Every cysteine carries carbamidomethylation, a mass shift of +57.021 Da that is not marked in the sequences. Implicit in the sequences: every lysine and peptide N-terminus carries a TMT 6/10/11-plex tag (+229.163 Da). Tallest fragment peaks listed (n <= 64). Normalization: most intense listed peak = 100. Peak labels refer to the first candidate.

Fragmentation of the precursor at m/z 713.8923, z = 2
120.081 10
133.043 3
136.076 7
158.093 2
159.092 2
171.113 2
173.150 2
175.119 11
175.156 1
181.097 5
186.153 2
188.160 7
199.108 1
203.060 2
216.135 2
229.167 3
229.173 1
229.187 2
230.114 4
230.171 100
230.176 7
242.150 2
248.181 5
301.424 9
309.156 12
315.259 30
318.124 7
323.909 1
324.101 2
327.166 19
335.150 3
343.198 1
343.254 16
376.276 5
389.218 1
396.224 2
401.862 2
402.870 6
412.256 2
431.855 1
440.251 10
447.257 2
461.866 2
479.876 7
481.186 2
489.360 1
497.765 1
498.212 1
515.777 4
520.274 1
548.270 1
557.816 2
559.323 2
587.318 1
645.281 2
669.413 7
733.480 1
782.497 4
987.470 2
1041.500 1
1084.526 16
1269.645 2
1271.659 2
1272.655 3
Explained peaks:
175.12: y1
335.15: y2
498.21: y3
645.28: y4
987.47: y7
1084.53: y8
343.25: b1
669.41: b4
782.50: b5
158.09: y1-NH3
318.12: y2-NH3
481.19: y3-NH3
315.26: a1
309.16: internal-PTQ-H2O
327.17: internal-PTQ
343.20: internal-TQL
389.22: internal-QLF
440.25: internal-PTQL
587.32: internal-PTQLF
120.08: immonium F
133.04: immonium C(cam)
136.08: immonium Y
230.17: whole tag
Best hit: IPTQLFYCR
Certainty: 0.99
Theoretical neutral mass: 1425.7641 Da
Error: +4.1 ppm
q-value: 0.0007
Species: Mus musculus
Order taken from the database: T3-Q4

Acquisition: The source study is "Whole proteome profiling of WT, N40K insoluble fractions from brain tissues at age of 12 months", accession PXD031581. Sample organism: Mus musculus. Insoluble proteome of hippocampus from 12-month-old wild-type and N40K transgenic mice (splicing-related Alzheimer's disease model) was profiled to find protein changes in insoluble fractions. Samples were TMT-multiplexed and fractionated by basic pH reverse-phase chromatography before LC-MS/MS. The sample: run type: fraction series; material: hippocampus; time: 12 months of age; extract: RIPA-insoluble fraction (8 M urea, 2% SDS); tmt mix: wild type and N40K transgenic; fraction: 35. Cleaved with trypsin. Mass spectrometer Q Exactive HF, fragmentation HCD.